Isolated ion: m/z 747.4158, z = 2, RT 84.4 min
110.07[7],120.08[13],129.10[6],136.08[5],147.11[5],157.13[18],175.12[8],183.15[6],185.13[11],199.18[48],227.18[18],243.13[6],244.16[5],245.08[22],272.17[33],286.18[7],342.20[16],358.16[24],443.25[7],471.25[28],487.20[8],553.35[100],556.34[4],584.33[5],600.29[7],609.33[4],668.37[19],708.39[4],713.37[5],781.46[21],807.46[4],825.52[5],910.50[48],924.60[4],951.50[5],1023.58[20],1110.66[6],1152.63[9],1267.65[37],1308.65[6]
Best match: LIDEIEIDPAIPR [0.85]; or IIDEIEIDPALPR [0.10]
These differ only by I and L, which have the same mass.
Formula: C67H112N16O22
Monoisotopic mass: 1492.8137 Da
Error: +2.2 ppm
Explained intensity: 84%
Backbone bonds with an ion: 9 of 12
Precursor neutral mass: 1492.817 Da
Stretches of unproven order: P9-I11
Fragment ions, taking the likeliest candidate: 157.13 is AI-CO internal; 175.12 is y1; 185.13 is AI internal; 199.18 is a2; 227.18 is b2; 243.13 is EI internal; 245.08 is DE internal; 272.17 is y2; 342.20 is b3; 358.16 is IDE internal; 443.25 is a4; 471.25 is b4; 487.20 is DEIE internal; 553.35 is y5; 556.34 is a5; 584.33 is b5; 668.37 is y6; 713.37 is b6; 781.46 is y7; 910.50 is y8; 1023.58 is y9; 1152.63 is y10; 1267.65 is y11

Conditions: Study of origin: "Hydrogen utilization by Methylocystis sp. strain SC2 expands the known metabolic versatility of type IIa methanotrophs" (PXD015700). The sample under study is from Methylocystis hydrogenophila. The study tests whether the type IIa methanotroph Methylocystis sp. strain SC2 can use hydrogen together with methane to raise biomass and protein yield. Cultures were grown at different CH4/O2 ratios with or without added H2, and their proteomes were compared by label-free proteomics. The protease here was trypsin. The mass spectrometer was Q Exactive.